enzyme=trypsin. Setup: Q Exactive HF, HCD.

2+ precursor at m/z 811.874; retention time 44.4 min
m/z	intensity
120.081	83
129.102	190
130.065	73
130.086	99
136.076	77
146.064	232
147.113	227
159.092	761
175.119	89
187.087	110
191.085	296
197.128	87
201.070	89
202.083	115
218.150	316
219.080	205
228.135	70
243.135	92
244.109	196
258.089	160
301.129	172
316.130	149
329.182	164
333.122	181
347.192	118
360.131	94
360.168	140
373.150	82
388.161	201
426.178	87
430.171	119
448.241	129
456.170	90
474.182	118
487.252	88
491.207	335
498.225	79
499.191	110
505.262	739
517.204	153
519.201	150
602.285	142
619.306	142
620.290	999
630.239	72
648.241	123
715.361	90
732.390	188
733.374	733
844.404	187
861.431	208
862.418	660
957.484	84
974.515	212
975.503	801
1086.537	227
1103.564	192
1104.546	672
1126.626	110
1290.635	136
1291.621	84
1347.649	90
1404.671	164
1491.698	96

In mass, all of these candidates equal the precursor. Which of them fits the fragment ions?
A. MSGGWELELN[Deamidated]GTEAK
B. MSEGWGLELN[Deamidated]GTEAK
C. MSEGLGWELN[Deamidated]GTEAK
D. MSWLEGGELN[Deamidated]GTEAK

Candidate A: MSGGWELELN[Deamidated]GTEAK.

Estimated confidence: high, 95%
Identified fragments:
ion	m/z
y1-H2O	129.102
y1-NH3	130.086
y1	147.113
W immonium	159.092
a2	191.085
b2-H2O	201.070
int SGG	202.083
y2	218.150
b2	219.080
int EL	243.135
int GW	244.109
b3-H2O	258.089
int GGW	301.129
int WE	316.130
y3-H2O	329.182
b4	333.122
y3	347.192
int GWE	373.150
int SGGW	388.161
int GGWE	430.171
y4	448.241
y5-H2O	487.252
a5	491.207
y5	505.262
b5	519.201
y6-H2O	602.285
y6	620.290
b6-H2O	630.239
b6	648.241
y7-H2O	715.361
y7	733.374
y8-H2O	844.404
y8	862.418
y9-H2O	957.484
y9	975.503
y10-H2O	1086.537
y10	1104.546
y11	1290.635
y12	1347.649
y13	1404.671
y14	1491.698